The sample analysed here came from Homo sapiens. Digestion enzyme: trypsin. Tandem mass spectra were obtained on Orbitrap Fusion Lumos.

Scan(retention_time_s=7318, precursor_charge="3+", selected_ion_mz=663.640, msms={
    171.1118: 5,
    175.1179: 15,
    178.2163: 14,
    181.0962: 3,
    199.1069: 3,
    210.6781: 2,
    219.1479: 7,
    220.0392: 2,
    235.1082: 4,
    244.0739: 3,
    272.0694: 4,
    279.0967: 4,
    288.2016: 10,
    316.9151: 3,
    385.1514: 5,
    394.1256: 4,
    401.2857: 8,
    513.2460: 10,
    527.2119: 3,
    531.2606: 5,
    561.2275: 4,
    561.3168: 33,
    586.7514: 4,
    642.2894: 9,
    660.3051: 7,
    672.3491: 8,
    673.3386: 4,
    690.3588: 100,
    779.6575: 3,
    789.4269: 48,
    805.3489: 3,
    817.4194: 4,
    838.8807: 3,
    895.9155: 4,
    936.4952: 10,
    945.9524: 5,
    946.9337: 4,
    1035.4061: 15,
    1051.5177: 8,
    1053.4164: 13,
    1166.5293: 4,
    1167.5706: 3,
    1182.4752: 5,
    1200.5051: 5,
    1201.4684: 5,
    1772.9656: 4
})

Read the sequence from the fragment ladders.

Precursor (3+) at m/z 663.640: neutral mass 1987.898 Da.

y-ion ladder, read starting at the C-terminus, from H2O plus a proton (19.018):
y1 175.1179: +156.1001 = R
y2 288.2016: +113.0837 = L/I
y3 401.2857: +113.0841 = L/I
y4 561.3168: +160.0311 = C(+57.02)
y5 690.3588: +129.0420 = E
y6 789.4269: +99.0681 = V
y7 936.4952: +147.0683 = F
y8 1051.5177: +115.0225 = D
Subtract the last y ion from the whole peptide (MH+): 937.39 = a stretch that the mass alone does not identify

b ions read from the N-terminal end; the starting point is a proton (1.007):
b(n) 531.2606: +530.2533 = a stretch that the mass alone does not identify
b(n) 660.3051: +129.0445 = E
b(n) 1053.4164: +393.1113 = a stretch that the mass alone does not identify

Across the two ladders, b 660.3051 to the complement of y 1051.5177: 278.09 = possibly D + Y, or F + M, or M + M(+15.99) (order not shown)

These singly charged ions give only part of the sequence: [530.2533 Da]E[278.09 Da]DFVEC(+57.02)LLR. I and L are not distinguished.

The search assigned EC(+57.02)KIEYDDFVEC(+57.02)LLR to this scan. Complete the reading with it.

EC(+57.02)KI weighs 530.252, for the gap of 530.2533.
YD weighs 278.090, for the gap of 278.09.
The peptide's calculated mass is 1987.902 Da.

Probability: 0.99
Annotation: 175.1179 [y1]; 288.2016 [y2]; 401.2857 [y3]; 561.3168 [y4]; 690.3588 [y5]; 789.4269 [y6]; 936.4952 [y7]; 1051.5177 [y8]; 531.2606 [b4]; 660.3051 [b5]; 1053.4164 [b8]; 527.2119 [b8++]; 672.3491 [y5-H2O]; 673.3386 [y5-NH3]; 272.0694 [b2-H2O]; 513.2460 [b4-H2O]; 642.2894 [b5-H2O]; 805.3489 [b6-H2O]; 1035.4061 [b8-H2O]; 1182.4752 [b9-H2O]; 279.0967 [int. YD]; 394.1256 [int. YDD]